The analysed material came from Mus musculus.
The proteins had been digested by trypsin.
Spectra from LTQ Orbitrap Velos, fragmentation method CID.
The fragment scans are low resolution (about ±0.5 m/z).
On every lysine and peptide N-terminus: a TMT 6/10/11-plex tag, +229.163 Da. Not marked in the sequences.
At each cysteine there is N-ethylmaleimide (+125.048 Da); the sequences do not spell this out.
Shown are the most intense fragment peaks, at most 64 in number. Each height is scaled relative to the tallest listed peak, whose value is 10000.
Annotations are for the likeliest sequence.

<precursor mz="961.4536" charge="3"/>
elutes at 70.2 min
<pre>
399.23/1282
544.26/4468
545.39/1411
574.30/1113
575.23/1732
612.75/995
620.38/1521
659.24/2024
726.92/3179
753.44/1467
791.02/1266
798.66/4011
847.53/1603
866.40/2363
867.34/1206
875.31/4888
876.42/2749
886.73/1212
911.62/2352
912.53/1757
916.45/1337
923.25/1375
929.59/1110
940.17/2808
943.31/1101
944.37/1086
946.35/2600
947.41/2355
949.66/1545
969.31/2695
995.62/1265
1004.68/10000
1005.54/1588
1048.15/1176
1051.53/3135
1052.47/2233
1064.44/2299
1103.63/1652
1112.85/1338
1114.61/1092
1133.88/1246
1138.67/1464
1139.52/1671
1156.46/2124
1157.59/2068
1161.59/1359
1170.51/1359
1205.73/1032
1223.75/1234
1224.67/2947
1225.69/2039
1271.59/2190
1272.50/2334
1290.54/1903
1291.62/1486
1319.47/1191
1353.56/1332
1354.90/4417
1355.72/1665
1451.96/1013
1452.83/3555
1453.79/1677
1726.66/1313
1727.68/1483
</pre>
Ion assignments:
| m/z | ion |
|---|---|
| 544.26 | y5 |
| 659.24 | y6 +D |
| 875.31 | y8 +SE |
| 946.35 | y9 +A |
| 1156.46 | y11 +PL |
| 1271.59 | y12 +D |
| 916.45 | y18++ |
| 753.44 | b5 |
| 866.40 | b6 +L |
| 1051.53 | b9 +GGA |
| 1138.67 | b10 +S |
| 1353.56 | b13 +SGA |
| 1004.68 | b19++ |
| 1048.15 | b20++ +S |
| 1170.51 | b22++ +ED |
| 1354.90 | b26++ |
| 1139.52 | y11-NH3 |
| 995.62 | b19-H2O++ |
| 1103.63 | b21-H2O++ |
| 1726.66 | b16 or y17-H2O |
| 545.39 | y5 M+1 |
| 867.34 | b6 M+1 |
| 876.42 | y8 M+1 |
| 1052.47 | b9 M+1 |
Candidate: SFTGMLGGASSGAEEDPLASEDPSNAR (confidence 99%)
Formula: C116[13C]4H189N32[15N]O47S
Precursor error: +5.2 ppm
Share of listed intensity explained: 46%
Backbone bonds with an ion: 13 of 26
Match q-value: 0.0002
Protein's organism: Mus musculus
Stretches of unproven order: S1-M5, G7-A9, S11-A13, P17-L18, P23-A26